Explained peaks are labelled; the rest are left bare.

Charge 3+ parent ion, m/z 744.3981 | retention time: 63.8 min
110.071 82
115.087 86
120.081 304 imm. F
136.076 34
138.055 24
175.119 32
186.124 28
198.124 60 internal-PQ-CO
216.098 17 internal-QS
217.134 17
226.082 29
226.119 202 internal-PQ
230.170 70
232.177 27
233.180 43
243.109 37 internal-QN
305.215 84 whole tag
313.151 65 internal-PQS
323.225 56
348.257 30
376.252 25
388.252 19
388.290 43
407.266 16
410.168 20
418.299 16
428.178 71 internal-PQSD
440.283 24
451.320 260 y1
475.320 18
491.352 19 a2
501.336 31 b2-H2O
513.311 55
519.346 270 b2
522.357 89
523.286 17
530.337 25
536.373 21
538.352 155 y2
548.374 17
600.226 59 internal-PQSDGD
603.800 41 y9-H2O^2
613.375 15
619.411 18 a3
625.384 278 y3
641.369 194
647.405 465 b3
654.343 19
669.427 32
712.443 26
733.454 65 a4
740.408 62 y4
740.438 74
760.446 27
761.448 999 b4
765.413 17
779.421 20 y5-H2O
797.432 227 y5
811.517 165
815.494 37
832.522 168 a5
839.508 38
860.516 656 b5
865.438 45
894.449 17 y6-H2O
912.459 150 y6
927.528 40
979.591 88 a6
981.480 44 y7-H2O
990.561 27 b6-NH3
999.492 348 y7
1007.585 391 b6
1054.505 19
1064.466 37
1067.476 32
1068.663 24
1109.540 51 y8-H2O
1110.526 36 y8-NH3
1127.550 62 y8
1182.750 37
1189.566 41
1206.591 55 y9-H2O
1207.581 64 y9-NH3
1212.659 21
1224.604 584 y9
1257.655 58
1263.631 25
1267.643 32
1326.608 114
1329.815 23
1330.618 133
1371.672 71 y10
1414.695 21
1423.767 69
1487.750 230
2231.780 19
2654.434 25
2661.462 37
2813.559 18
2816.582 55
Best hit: [+304.2071]-TIQNVFPQSDGDSSK[+304.2071]
Assignment confidence: high, 99%
Not ruled out: none in contention
Modifications: a TMTpro tag on the N-terminus and a TMTpro tag on K15 | Formula: C84[13C]14H157N21[15N]4O33 | Theoretical neutral mass: 2230.1727 Da | Precursor error: -0.1 ppm | Bonds covered: 13 of 14 | Species: Rattus norvegicus | Neutral mass: 2230.172 Da | Cleavage: one end was not made by the enzyme | Residues whose order the peaks leave open: T1-I2

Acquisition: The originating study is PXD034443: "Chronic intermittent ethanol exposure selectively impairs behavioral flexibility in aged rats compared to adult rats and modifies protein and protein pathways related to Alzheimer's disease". The sample under study is from Rattus norvegicus. Sample details: material: hippocampus; time: aged (70 weeks old at start); tmt mix: ethanol gavage and water gavage rats; fraction: 4. The digesting enzyme was trypsin. Which instrument? Q Exactive HF.